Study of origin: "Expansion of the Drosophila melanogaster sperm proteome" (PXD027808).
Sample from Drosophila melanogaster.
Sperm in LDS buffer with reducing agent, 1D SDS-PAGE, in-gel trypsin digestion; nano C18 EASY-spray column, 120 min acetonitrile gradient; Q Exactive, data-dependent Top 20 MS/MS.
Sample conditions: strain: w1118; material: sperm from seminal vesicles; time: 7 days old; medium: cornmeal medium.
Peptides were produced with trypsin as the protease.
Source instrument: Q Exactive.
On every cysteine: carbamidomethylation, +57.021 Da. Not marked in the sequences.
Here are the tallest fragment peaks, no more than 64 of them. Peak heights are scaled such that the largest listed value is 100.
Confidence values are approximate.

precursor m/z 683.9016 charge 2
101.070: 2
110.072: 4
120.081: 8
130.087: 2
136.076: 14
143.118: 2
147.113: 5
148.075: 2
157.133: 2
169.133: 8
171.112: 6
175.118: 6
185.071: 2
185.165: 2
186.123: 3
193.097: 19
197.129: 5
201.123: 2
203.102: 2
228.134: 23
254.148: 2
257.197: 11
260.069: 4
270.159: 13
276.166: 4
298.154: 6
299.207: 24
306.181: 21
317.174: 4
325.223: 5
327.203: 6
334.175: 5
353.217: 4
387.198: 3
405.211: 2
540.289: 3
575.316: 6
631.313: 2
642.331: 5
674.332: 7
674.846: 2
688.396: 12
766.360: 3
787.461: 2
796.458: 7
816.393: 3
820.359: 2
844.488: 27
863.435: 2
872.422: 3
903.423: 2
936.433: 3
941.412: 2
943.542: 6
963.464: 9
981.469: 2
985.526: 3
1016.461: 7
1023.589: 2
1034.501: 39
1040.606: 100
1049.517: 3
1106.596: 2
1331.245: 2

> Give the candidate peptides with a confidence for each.
LGGVPVGVIAVETR
Estimated probability: 90%

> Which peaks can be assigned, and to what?
ion	m/z
y(1) +R	175.118
y(2) +T	276.166
y(3) +E	405.211
y(5) +AV	575.316
y(6) +I	688.396
y(7) +V	787.461
y(8) +G	844.488
y(10) +PV	1040.606
b(2) +LG	171.112
b(3) +G	228.134
b(4) +V	327.203
y(3)-H2O	387.198
y(10)-NH3	1023.589
a(2)	143.118
a(4)	299.207
int VP-CO	169.133
int VP	197.129
int GVP	254.148
int GVPV	353.217

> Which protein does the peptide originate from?
Acetyl-CoA carboxylase, isoform A (Acc, A1Z784), residues 2109 to 2122.

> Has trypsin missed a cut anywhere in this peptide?
No site was missed.

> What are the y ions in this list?
y1, y2, y3, y5, y6, y7, y8 and y10.

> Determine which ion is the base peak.
The signal at m/z 1040.606 corresponds to y(10), namely the last 10 residues (PVGVIAVETR), charge 1+.